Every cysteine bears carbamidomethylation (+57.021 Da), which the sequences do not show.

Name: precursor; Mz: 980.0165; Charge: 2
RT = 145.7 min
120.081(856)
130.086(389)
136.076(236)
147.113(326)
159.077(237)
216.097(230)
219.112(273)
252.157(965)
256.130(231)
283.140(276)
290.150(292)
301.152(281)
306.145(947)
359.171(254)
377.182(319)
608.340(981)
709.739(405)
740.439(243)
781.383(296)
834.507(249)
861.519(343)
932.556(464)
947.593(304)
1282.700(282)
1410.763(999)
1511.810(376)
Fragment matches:
1410.763 y13
608.340 y5
306.145 b3
120.081 imm(F)
130.086 y1-NH3
1511.810 y14
147.113 y1
377.182 b4
947.593 y8
290.150 internal AFA
1282.700 y11
301.152 internal AATG
219.112 internal AF
359.171 b4-H2O
834.507 y7
159.077 b2
136.076 imm(Y)
Potential peptides:
- SAFAATGADGYLLIYNAIK | 0.99
Modified residues: none
Formula: C91H139N21O27
Mass error: +1.8 ppm
Matched intensity: 69%
Cleavages seen: 10 of 18
Observed mass: 1958.018 Da
Stretches of unproven order: S1-A2, G7-A8, D9-Y11, Y15-I18

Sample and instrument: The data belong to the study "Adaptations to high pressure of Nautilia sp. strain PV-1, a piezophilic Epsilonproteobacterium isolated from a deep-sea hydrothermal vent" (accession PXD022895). The sample under study is from Nautilia sp. PV-1. Sample details: strain: PV-1; material: cells; genome: NZ_CP026530. The peptides result from digestion with trypsin. Analysis was carried out on Q Exactive HF.